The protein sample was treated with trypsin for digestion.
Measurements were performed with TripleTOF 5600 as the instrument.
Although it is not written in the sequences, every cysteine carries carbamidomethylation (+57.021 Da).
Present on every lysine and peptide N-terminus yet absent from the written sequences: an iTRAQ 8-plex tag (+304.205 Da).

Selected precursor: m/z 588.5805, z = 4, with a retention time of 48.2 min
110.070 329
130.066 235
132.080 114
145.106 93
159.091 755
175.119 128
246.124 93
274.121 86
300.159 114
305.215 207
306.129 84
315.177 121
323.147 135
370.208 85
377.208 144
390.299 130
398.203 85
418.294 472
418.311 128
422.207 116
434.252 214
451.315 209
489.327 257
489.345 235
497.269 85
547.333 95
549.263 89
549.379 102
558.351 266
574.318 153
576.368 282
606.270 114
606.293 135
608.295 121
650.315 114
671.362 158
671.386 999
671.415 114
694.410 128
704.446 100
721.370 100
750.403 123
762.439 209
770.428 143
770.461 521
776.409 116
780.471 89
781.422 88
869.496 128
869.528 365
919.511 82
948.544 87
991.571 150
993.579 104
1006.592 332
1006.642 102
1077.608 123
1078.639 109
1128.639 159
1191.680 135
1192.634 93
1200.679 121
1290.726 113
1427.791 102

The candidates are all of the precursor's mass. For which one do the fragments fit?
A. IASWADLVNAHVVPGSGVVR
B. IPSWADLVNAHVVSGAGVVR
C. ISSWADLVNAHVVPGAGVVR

A, sequence IASWADLVNAHVVPGSGVVR.

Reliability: 0.99
Peaks accounted for: 110.070 is imm. H, 159.091 is imm. W, 175.119 is y1, 246.124 is internal SW-28, 274.121 is internal SW, 305.215 is whole tag, 323.147 is internal NAH, 390.299 is a1, 398.203 is internal PGSGV, 418.294 is b1, 489.327 is b2, 497.269 is internal PGSGVV, 558.351 is b3-18, 576.368 is b3, 671.386 is y7, 762.439 is b4, 770.461 is y8, 869.528 is y9, 1006.592 is y10, 1077.608 is y11, 1191.680 is y12, 1290.726 is y13